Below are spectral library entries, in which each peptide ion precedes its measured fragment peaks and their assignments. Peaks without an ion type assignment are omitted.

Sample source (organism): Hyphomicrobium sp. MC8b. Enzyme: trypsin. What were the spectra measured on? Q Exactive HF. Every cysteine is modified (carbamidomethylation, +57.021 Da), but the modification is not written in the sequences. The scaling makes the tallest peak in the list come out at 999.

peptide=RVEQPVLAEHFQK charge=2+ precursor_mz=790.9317
110.0716 [999] <Imm-H>; 120.0808 [233] <Imm-F>; 129.1019 [230] <y1-H2O+>; 257.1617 [80] <y2-H2O+>; 258.1451 [215] <y2-NH3+>; 275.1695 [73] <y2+>;
285.1342 [85] <internal HF>; 422.2399 [263] <y3+>; 513.2757 [146] <b4+>; 580.3127 [337] <b10++>; 709.3959 [103] <b6+>; 794.4821 [83] <a7+>;
822.4854 [308] <b7+>; 893.5202 [269] <b8+>; 994.5611 [139] <a9+>; 1022.5626 [992] <b9+>; 1159.6162 [279] <b10+>
Certainty: firm